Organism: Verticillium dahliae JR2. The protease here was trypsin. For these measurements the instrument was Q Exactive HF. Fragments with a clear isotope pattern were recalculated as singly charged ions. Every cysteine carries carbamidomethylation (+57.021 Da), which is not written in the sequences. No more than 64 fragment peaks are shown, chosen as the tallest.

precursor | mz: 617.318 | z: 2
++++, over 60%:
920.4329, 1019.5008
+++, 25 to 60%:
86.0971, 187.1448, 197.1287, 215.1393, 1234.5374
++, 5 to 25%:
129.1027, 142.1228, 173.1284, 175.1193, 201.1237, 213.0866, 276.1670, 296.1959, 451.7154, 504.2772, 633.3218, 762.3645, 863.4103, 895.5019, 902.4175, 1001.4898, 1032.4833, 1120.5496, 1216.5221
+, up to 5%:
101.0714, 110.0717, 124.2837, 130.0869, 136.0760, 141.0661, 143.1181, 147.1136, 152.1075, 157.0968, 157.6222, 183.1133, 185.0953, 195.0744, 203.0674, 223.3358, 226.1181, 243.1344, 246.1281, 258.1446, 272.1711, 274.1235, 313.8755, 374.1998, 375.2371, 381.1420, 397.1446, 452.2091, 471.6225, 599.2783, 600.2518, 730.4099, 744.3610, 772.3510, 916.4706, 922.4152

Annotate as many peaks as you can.
86.0971 -> immonium L/I, 129.1027 -> internal VG-CO, 157.0968 -> internal VG, 173.1284 -> internal TV-CO, 175.1193 -> y1, 183.1133 -> internal TV-H2O, 187.1448 -> a2, 197.1287 -> b2-H2O, 201.1237 -> internal TV, 215.1393 -> b2, 258.1446 -> internal TVG, 276.1670 -> y2, 296.1959 -> b3-H2O, 375.2371 -> y3, 451.7154 -> y8-H2O^2+, 452.2091 -> y8-NH3^2+, 504.2772 -> y4, 633.3218 -> y5, 762.3645 -> y6, 863.4103 -> y7, 902.4175 -> y8-H2O, 920.4329 -> y8, 1001.4898 -> y9-H2O, 1019.5008 -> y9, 1120.5496 -> y10

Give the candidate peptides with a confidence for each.
ITVGTEEEVTR [0.99]

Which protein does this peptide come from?
histidinol-phosphate transaminase (BJF96_g3413, A0A2J8D7P3), residues 372 to 382.